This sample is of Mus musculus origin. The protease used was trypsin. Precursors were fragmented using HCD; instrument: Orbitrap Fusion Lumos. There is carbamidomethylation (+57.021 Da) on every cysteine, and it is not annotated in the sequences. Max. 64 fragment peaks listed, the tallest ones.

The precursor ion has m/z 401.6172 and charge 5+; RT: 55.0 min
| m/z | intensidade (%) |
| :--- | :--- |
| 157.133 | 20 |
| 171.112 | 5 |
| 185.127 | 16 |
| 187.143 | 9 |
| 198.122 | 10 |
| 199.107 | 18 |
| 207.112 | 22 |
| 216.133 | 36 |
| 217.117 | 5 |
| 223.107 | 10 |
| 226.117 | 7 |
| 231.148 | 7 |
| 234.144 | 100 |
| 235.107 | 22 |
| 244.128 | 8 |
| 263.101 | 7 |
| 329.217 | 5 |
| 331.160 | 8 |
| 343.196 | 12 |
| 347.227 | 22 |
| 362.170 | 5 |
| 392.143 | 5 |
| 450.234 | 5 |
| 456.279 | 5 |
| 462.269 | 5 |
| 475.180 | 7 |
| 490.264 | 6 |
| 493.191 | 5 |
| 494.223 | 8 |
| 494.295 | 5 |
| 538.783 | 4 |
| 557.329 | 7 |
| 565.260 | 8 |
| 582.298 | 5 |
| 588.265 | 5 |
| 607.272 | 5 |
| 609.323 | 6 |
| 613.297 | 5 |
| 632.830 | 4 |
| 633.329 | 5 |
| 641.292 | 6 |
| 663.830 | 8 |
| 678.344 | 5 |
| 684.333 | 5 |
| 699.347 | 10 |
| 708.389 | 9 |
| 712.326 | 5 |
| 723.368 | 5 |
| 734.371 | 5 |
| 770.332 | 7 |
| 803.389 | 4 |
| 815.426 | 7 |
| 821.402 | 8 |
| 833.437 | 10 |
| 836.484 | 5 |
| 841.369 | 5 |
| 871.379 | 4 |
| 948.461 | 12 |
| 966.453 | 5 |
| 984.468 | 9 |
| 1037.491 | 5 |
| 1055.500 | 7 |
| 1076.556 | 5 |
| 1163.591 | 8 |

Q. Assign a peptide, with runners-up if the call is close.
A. IAYSKDFETLKVDFLSK - secure

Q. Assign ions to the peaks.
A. 234.144: y(2) +SK, 347.227: y(3) +L, 494.295: y(4) +F, 609.323: y(5) +D, 708.389: y(6) +V, 836.484: y(7) +K, 185.127: b(2) +IA, 678.344: b(6), 1055.500: b(9) +FET, 216.133: y(2)-H2O, 217.117: y(2)-NH3, 329.217: y(3)-H2O, 331.160: b(6)-NH3++, 1037.491: b(9)-H2O, 157.133: a(2), 207.112: int AY-CO, 235.107: int AY, 244.128: int KD, 263.101: int DF, 343.196: int KVD, 362.170: int VDF, 392.143: int DFE, 450.234: int AYSK, 456.279: int LKVD, 490.264: int KVDF, 493.191: int DFET, 494.223: int YSKD